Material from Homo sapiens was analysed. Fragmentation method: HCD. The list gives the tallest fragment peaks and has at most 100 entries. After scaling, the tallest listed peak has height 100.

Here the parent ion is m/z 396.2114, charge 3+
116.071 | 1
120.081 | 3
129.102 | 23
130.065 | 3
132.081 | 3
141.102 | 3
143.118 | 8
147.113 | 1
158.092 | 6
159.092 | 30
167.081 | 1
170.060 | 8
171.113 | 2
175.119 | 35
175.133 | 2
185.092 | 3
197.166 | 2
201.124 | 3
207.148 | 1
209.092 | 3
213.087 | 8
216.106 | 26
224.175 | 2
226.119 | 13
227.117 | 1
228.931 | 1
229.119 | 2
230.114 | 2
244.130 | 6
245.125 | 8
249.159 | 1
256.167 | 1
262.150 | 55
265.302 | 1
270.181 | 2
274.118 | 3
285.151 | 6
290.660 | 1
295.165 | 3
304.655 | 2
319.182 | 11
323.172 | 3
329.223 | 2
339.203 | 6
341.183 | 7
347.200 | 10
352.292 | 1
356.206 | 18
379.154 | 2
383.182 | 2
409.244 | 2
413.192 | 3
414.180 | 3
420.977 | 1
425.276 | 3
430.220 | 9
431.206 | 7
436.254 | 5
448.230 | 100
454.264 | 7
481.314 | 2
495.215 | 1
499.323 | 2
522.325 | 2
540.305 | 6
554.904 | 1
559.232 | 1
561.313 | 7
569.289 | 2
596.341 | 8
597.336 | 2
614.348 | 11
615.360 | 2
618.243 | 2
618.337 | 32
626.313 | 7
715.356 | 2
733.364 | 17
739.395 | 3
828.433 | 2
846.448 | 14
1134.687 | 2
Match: PDKLN(+0.98)GLWSR, secure, 99%
Chemical formula: C53H83N15O16; Theoretical neutral mass: 1185.6142 Da; Matched intensity: 69%; Backbone bonds with an ion: 8 of 9; From protein: Torsin-1A-interacting protein 1 (TOR1AIP1, Q5JTV8); Position in protein: 554-563; Taxon: Homo sapiens; Measured neutral mass: 1185.612 Da
Fragment matches:
y3 448.230
y2 262.150
y1 175.119
y5 618.337
immonium W 159.092
y3-17^2+ 216.106
y6 733.364
y7 846.448
y3-18 430.220
b2 213.087
GL-28 internal 143.118
y2-17 245.125
y3-17 431.206
b4 454.264
b3 341.183
y4 561.313
b6 626.313
b5^2+ 285.151
y1-17 158.092
DK internal 244.130
b4-18 436.254
a2 185.092
b7 739.395
LN(+0.98)-28 internal 201.124
WS internal 274.118
b3-18 323.172
LN(+0.98) internal 229.119
b5 569.289
y7-18 828.433
y6-18 715.356
b6-18^2+ 304.655
GL internal 171.113